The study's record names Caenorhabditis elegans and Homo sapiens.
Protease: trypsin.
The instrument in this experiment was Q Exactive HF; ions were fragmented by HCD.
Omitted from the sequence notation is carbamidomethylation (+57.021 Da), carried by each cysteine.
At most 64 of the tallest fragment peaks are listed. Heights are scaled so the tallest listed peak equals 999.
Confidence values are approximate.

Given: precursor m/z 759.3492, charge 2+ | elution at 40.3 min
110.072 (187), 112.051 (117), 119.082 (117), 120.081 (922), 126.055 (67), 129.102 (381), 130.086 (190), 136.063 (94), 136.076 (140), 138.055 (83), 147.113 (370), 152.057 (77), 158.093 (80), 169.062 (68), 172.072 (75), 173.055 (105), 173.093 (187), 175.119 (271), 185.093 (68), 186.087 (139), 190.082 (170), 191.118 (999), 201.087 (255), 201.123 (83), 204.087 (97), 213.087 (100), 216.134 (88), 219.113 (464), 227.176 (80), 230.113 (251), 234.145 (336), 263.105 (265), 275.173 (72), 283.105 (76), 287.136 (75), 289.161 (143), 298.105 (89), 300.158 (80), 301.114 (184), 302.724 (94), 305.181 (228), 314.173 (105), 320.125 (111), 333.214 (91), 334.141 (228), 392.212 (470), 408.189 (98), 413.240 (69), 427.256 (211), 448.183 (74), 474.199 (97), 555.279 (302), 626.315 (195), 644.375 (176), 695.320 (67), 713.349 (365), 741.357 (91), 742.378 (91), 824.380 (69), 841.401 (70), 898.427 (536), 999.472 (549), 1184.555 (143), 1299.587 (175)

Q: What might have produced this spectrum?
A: AFDGQTGQSAYSASK
Conf.: very high, 99%
Alternatives: none

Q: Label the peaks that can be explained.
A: 120.081: immonium F | 129.102: y1-H2O | 130.086: y1-NH3 | 136.076: immonium Y | 147.113: y1 | 158.093: int GQ-CO | 173.055: int DG | 186.087: int GQ | 191.118: a2 | 216.134: y2-H2O | 219.113: b2 | 230.113: int QT | 234.145: y2 | 263.105: int FD | 287.136: int GQT | 301.114: int DGQ | 305.181: y3 | 320.125: int FDG | 334.141: b3 | 392.212: y4 | 448.183: int FDGQ | 555.279: y5 | 626.315: y6 | 713.349: y7 | 824.380: y8-NH3 | 841.401: y8 | 898.427: y9 | 999.472: y10 | 1184.555: y12 | 1299.587: y13

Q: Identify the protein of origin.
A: 3-hydroxyacyl-CoA dehydrogenase type-2 (ard-1, Q19102, Caenorhabditis elegans), residues 155 to 169.

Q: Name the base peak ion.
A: The ion a2 accounts for m/z 191.118: the first 2 residues (AF), charge 1+, minus CO.